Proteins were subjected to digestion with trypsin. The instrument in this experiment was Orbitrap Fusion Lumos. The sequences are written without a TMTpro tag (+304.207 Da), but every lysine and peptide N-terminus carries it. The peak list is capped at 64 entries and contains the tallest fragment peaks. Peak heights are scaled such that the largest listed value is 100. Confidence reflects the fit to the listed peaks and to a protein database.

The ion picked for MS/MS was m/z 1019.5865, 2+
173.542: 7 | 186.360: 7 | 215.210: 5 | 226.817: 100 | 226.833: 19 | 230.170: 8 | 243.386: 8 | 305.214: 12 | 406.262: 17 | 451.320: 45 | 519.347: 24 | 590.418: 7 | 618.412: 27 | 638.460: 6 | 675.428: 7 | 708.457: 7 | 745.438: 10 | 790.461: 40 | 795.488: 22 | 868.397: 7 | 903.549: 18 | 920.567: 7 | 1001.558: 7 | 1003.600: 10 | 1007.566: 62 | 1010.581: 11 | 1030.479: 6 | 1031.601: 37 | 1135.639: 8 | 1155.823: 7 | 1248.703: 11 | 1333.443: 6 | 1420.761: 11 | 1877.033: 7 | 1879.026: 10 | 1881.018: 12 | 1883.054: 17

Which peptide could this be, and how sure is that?
TLVGDLQPDSGTVK, probability 0.99

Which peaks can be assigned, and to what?
y1 at 451.320, y4 at 708.457, y5 at 795.488, y7 at 1007.566, y8 at 1135.639, y9 at 1248.703, y11 at 1420.761, b1 at 406.262, b2 at 519.347, b3 at 618.412, b4 at 675.428, b5 at 790.461, b6 at 903.549, b7 at 1031.601, a3 at 590.418, precursor-H2O 2+ at 1010.581, tag ion at 305.214

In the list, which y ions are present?
y1, y4, y5, y7, y8, y9 and y11.